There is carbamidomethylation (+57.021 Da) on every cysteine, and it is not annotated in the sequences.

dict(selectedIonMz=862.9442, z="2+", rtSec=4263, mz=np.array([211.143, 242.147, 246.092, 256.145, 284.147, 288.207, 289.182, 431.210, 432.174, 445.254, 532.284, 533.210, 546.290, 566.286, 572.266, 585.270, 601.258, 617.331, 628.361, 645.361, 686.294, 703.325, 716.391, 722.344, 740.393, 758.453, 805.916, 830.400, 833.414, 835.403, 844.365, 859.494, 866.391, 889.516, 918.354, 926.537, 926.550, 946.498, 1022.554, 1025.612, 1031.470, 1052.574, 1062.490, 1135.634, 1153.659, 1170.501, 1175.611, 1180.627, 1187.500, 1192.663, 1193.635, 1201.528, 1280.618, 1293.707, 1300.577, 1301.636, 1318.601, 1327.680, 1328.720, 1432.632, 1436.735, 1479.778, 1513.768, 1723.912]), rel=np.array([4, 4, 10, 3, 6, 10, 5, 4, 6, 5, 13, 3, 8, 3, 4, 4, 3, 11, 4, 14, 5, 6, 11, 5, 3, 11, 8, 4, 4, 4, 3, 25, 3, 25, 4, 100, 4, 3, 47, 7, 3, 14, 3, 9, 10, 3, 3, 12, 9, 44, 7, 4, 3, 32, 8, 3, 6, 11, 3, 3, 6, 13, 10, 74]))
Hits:
  MNWTGLYTLLSGVNR 99%
Modifications: none
Precursor mass error: +1.3 ppm
Intensity explained: 38%
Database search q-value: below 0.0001
Observed mass: 1723.874 Da
Peaks accounted for: 1022.554 -> y9 | 1192.663 -> y11 | 1293.707 -> y12 | 859.494 -> y8 | 645.361 -> y6 | 532.284 -> y5 | 1479.778 -> y13 | 758.453 -> y7 | 246.092 -> b2 | 1135.634 -> y10 | 703.325 -> b6 | 1436.735 -> b13 | 432.174 -> b3 | 686.294 -> b6-17 | 445.254 -> y4 | 866.391 -> b7 | 533.210 -> b4 | 1175.611 -> b10-18 | 1062.490 -> b9-18 | 740.393 -> y13^2 | 1280.618 -> b11

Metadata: Proteins were digested with trypsin.